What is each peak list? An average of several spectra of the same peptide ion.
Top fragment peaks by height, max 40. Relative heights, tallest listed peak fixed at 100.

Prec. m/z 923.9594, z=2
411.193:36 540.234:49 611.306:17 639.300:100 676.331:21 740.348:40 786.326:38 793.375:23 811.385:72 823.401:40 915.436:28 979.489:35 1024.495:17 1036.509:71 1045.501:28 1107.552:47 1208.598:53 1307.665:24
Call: GPGAGAEVTAGGVFC[+57.0215]DILR - very likely, 90%
Formula: C79H127N23O26S | Calculated mass: 1845.9043 Da
Assignments:
639.300	b8
811.385	b10
1036.509	y9
1208.598	y11
540.234	b7
1107.552	y10
740.348	b9
823.401	y6
411.193	b6
979.489	y8
915.436	prec-NH3(2+)
1307.665	y12
793.375	b10-H2O
676.331	y5
611.306	a8
1024.495	b13

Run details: Organism(s): Zea mays. MS/MS fragmentation: CID.